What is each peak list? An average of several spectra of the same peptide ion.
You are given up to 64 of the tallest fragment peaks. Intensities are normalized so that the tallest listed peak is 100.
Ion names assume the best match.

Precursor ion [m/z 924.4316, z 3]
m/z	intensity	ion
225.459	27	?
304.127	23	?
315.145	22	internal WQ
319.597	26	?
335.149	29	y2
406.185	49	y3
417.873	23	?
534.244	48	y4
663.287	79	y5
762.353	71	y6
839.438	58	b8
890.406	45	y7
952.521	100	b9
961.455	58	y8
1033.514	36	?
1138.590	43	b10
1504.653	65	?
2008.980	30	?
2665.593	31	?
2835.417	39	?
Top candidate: RNPVSGEVLWQGN(+0.98)DADAAQVEQAC(+57.02)R (90%)
Formula: C114H179N37O42S | Theoretical neutral mass: 2770.2729 Da | Backbone bonds with an ion: 10 of 24 | Order not shown by the fragments: R1-V8, Q11-A17, C24-R25

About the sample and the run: Organism: Escherichia coli. Fragmentation type: HCD.